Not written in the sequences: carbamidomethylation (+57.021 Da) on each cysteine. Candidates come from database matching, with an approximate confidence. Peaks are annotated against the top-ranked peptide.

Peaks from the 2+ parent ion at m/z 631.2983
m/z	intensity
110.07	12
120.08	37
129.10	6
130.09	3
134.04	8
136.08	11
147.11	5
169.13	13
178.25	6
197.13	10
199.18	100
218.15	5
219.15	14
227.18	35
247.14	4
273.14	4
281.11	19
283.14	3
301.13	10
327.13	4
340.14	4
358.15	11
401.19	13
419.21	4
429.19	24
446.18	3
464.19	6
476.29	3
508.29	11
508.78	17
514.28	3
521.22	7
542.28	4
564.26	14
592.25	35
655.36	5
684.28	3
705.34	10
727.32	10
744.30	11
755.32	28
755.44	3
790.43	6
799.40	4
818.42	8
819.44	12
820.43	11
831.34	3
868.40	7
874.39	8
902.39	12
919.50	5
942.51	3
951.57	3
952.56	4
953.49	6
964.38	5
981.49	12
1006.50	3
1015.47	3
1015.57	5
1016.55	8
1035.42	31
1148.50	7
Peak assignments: y1 = 134.04; y2 = 281.11; y5 = 744.30; y7 = 964.38; y8 = 1035.42; y9 = 1148.50; b2 = 227.18; b6 = 655.36; b7 = 818.42; b8 = 981.49; a2 = 199.18; a7 = 790.43; a8 = 953.49; int YH-CO = 273.14; int YH = 301.13; int YY = 327.13; int GYH = 358.15; int AGYH = 429.19; int YHY = 464.19; int GYHY = 521.22; imm(H) = 110.07; imm(F) = 120.08; imm(Y) = 136.08
Top hit: LLAGYHYYFD - confident
Mods: none
Calculated mass: 1260.5815 Da
Error: +0.4 ppm
Explained intensity: 54%
Cleavages seen: 8 of 9
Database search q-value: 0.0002
Neutral mass: 1260.582 Da
Residues the ladder does not order: G4-Y5

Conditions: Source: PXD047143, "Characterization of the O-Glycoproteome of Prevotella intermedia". In terms of species, the sample is from Prevotella intermedia ATCC 25611 = DSM 20706. Sample conditions: strain: ATCC 25611. Cleavage enzyme: trypsin. Acquisition instrument: Orbitrap Fusion Lumos.